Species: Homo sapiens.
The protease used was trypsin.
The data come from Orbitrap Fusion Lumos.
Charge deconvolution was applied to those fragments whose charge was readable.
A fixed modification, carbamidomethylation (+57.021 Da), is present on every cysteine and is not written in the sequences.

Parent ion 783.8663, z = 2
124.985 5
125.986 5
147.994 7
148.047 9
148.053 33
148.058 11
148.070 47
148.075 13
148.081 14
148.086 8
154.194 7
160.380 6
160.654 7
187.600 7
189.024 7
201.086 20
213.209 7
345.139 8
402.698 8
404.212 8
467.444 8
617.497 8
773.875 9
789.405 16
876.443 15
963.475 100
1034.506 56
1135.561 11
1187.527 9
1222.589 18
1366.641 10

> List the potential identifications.
AEGSSTASSGSQLAEGK 0.99

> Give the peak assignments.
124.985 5 ?
125.986 5 ?
147.994 7 ?
148.047 9 ?
148.053 33 ?
148.058 11 ?
148.070 47 ?
148.075 13 ?
148.081 14 ?
148.086 8 ?
154.194 7 ?
160.380 6 ?
160.654 7 ?
187.600 7 ?
189.024 7 ?
201.086 20 b2
213.209 7 ?
345.139 8 b4
402.698 8 ?
404.212 8 y4
467.444 8 ?
617.497 8 ?
773.875 9 ?
789.405 16 y8
876.443 15 y9
963.475 100 y10
1034.506 56 y11
1135.561 11 y12
1187.527 9 ?
1222.589 18 y13
1366.641 10 y15

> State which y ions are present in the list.
y4, y8, y9, y10, y11, y12, y13 and y15.